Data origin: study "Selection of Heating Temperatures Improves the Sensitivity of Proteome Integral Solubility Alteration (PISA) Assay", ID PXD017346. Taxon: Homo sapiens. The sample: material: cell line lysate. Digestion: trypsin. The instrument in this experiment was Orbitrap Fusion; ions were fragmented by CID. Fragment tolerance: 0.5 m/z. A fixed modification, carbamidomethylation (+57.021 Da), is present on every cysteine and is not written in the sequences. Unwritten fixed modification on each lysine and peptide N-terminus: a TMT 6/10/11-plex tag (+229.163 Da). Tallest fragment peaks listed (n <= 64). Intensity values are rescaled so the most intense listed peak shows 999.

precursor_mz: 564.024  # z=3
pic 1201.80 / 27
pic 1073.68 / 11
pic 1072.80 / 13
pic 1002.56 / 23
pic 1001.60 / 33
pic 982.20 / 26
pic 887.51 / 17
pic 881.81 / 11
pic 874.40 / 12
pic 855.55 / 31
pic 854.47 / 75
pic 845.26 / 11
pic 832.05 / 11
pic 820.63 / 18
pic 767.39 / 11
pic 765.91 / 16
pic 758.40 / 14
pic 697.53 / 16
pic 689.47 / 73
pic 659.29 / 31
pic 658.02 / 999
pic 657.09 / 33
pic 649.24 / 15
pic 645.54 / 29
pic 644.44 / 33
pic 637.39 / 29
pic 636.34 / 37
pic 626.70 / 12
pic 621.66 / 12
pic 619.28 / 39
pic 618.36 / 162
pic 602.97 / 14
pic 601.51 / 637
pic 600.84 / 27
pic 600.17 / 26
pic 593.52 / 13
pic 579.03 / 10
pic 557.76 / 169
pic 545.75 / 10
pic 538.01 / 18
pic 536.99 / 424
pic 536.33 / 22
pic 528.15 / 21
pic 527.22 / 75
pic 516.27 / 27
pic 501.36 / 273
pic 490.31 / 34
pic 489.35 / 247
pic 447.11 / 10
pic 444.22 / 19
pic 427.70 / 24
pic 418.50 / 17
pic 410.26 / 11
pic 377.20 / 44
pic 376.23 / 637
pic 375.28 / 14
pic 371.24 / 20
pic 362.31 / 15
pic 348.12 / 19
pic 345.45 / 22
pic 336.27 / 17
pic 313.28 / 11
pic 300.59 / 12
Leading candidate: TIISPLFAELK
ID confidence: firm, 99%
PTMs: only the fixed ones; Explained intensity: 80%; Backbone bonds with an ion: 7 of 10; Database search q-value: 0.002; Protein's organism: Homo sapiens; Order not fixed by the main ion series: T1-S4
Explained peaks: 658.02 b10++, 601.51 b9++, 376.23 y1+, 536.99 b8++, 501.36 b7++, 489.35 y2+, 618.36 y3+, 854.47 b6+, 689.47 y4+, 377.20 y1+ M+1, 619.28 y3+ M+1, 490.31 y2+ M+1, 644.44 b4+, 1001.60 b7+, 855.55 b6+ M+1, 1201.80 b9+, 427.70 b6++, 1002.56 b7+ M+1, 345.45 y4++, 371.24 b5++